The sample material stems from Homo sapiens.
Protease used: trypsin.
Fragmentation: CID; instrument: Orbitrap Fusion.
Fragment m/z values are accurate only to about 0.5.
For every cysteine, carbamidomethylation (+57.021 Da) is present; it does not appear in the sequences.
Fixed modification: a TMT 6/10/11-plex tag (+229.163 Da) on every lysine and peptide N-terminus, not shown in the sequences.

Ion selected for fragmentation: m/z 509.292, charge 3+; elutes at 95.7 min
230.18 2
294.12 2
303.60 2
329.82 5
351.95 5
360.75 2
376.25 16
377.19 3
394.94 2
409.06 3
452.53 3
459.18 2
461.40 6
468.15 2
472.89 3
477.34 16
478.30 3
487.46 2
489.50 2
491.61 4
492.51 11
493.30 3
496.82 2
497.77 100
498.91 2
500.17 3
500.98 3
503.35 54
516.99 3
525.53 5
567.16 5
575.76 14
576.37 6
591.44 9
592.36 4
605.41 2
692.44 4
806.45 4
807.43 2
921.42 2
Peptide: TFLTNDQTK
Chance of being right: 0.99
Mods: only the fixed ones
Calculated monoisotopic mass: 1524.8554 Da
Matched intensity: 43%
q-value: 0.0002
Peak identities:
- 360.75: y4++
- 376.25: y1
- 377.19: y1 isotope
- 461.40: b6++
- 477.34: y2
- 503.35: parent-H2O+++
- 575.76: b8++
- 591.44: b3
- 592.36: b3 isotope
- 605.41: y3
- 692.44: b4
- 806.45: b5
- 807.43: b5 isotope
- 921.42: b6